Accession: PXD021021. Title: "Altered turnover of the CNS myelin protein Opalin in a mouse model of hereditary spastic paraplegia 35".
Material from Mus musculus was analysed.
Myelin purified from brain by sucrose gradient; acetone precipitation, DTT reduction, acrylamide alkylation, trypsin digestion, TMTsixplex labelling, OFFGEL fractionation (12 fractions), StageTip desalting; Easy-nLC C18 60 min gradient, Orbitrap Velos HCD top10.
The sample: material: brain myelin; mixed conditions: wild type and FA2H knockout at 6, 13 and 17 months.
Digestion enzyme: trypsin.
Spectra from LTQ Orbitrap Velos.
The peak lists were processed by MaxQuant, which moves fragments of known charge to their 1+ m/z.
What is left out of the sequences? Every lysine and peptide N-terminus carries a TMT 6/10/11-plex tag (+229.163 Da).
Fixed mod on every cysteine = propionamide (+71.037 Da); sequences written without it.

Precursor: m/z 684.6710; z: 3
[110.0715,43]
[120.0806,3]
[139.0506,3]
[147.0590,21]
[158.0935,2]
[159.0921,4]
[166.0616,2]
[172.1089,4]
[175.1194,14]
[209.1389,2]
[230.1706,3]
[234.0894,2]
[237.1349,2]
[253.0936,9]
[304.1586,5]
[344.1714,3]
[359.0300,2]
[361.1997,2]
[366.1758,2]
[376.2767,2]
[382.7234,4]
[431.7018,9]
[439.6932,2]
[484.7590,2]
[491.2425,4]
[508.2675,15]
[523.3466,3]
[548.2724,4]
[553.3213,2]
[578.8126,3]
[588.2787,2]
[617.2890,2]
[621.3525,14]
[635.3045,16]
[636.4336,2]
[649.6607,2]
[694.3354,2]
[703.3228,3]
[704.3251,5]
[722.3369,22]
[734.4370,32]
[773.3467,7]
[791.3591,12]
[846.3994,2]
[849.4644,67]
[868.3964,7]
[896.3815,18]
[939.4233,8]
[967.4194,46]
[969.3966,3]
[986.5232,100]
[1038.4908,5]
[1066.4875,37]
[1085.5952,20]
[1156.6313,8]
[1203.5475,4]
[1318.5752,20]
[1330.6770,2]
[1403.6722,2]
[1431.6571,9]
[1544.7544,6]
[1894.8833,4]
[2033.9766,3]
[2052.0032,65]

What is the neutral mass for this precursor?
M = (m/z − 1.00728) × 3 = 2050.991 Da.

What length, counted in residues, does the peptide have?
Peptide length = 15 residues.

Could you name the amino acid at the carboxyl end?
The residue is arginine (R).

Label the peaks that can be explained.
986.52 [y7], 849.46 [y6], 2052.00 [precursor], 967.42 [b7], 110.07 [Imm-H], 1066.49 [b8], 734.44 [y5], 722.34 [b5], 1318.58 [b10], 1085.60 [y8], 896.38 [b6], 635.30 [b4], 508.27 [y3], 175.12 [y1], 621.35 [y4], 1431.66 [b11], 253.09 [internal HD], 1156.63 [y9], 939.42 [a7], 1544.75 [b12], 1038.49 [a8], 704.33 [b5-H2O], 159.09 [Imm-W], 1203.55 [b9], 548.27 [b3], 230.17 [cleaved tag], 344.17 [y2-NH3], 578.81 [y9^2], 120.08 [Imm-F], 366.18 [internal HDL], 361.20 [y2], 617.29 [b4-H2O], 1330.68 [y10], 1403.67 [a11], 237.13 [internal VH], 209.14 [internal VH-CO], 158.09 [y1-NH3], 484.76 [y7-H2O^2]

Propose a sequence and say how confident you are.
SCGSSCAVHDLIFWR
Confidence in the match: firm

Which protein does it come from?
Isoform 3 of Reticulon-3 (Rtn3, Q9ES97-3), residues 42 to 56.

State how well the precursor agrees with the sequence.
-0.4 ppm, based on a calculated m/z of 684.6713.

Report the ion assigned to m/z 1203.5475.
m/z 1203.5475 is b9: the first 9 residues (SCGSSCAVH), charge 1+.

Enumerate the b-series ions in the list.
b3, b4, b5, b6, b7, b8, b9, b10, b11 and b12.